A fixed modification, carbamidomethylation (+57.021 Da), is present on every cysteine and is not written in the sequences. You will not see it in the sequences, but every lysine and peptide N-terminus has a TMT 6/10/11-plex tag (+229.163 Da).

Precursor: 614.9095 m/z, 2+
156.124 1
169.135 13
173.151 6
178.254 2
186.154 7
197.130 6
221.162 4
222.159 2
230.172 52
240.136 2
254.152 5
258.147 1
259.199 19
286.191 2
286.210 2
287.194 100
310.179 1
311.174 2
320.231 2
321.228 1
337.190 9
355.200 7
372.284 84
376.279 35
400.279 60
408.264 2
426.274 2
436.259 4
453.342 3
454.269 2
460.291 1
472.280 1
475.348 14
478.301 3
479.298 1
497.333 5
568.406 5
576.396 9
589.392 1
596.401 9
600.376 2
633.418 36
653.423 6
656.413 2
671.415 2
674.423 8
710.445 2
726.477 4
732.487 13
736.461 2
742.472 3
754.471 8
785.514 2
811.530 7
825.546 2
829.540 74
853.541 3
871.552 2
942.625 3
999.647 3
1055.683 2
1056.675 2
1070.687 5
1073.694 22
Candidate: GIPVGTVK [99%]
Elemental formula: C51[13C]8H103N11[15N]2O14
Precursor mass error: +7.2 ppm
Explained intensity: 83%
From protein: Citryl-CoA lyase (Dhaf_3086, B8G048)
Protein positions: 116-123
Measured neutral mass: 1227.804 Da
Fragment annotation: 287.19 = b1, 372.28 = a2, 829.54 = y6, 400.28 = b2, 230.17 = intact tag, 633.42 = y4, 376.28 = y1, 259.20 = a1, 475.35 = y2, 732.49 = y5, 169.14 = int(PV-CO), 596.40 = b4, 576.40 = y3, 754.47 = b6, 811.53 = y6-H2O, 355.20 = int(PVGT), 653.42 = b5, 197.13 = int(PV), 568.41 = a4, 254.15 = int(PVG), 497.33 = b3, 726.48 = a6, 853.54 = b7, 942.63 = y7, 454.27 = int(PVGTV), 825.55 = a7, 240.14 = int(VGT-H2O), 736.46 = b6-H2O, 258.15 = int(VGT)

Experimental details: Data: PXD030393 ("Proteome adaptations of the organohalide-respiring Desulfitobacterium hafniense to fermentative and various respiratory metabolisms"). Derived from Desulfitobacterium hafniense DCB-2. The sample: strain: DCB-2; material: cells; extract: OFF-Gel peptide fraction; fraction: 12. Proteolytic enzyme: trypsin. Spectra were acquired by HCD fragmentation; the instrument was Orbitrap Fusion Lumos.